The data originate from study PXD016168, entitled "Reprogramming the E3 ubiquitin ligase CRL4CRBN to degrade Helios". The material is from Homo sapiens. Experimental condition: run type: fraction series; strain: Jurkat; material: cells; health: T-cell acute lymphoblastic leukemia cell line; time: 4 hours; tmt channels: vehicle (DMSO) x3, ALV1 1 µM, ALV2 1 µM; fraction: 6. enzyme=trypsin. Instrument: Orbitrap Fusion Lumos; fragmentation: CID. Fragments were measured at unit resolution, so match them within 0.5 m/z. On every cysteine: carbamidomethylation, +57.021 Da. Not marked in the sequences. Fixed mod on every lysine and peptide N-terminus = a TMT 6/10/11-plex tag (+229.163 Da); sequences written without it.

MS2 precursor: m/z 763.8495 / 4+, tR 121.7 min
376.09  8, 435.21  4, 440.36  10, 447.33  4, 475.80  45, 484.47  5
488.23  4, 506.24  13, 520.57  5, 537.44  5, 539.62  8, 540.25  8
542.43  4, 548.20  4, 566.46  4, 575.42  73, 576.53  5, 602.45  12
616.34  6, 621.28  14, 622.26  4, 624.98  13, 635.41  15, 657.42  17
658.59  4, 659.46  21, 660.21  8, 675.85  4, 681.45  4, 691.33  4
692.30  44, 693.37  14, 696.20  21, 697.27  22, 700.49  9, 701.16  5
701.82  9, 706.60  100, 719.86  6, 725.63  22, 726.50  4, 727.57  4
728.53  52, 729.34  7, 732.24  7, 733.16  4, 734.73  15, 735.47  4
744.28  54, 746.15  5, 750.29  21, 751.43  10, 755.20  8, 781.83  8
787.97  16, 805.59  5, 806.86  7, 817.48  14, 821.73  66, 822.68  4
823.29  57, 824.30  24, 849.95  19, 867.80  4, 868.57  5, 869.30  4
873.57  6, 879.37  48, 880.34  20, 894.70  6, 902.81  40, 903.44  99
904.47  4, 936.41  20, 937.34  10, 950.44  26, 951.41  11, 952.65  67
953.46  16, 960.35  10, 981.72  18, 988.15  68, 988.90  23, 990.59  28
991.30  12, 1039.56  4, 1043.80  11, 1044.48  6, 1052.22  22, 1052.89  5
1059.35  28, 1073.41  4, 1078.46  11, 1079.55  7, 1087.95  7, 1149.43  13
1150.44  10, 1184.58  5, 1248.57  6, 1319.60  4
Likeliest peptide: FEDEEAQAVYWHSSAHIMGEAMER, probability 99%
Calculated mass: 3051.3694 Da
Precursor error: -0.2 ppm
Matched intensity: 66%
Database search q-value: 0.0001
Source protein: Threonine--tRNA ligase 1, cytoplasmic (TARS1, P26639)
Observed mass: 3051.369 Da
Annotation: y3 435.21, y12+++ or b5++ 440.36, b6++ 475.80, y4 or b2 506.24, b8++ 575.42, y15+++ 602.45, b3 621.28, b3 13C 622.26, y5 or y16+++ 635.41, y6 692.30, y6 13C 693.37, y18+++ 701.82, b16+++ or b10++ 706.60, y19+++ 725.63, y13++ 728.53, b17+++ 744.28, b4 750.29, b4 13C 751.43, b18+++ 787.97, y14++ 821.73, y7 823.29, y7 13C 824.30, y22+++ or b20+++ 849.95, b5 879.37, b5 13C 880.34, y15++ 902.81, y8 936.41, y8 13C 937.34, b6 950.44, b6 13C 951.41, y16++ 952.65, b23+++ 960.35, y17++ 988.15, b15++ 990.59, y18++ 1052.22, y9 1073.41, b7 1078.46, b7 13C 1079.55, b8 1149.43, b8 13C 1150.44, b9 1248.57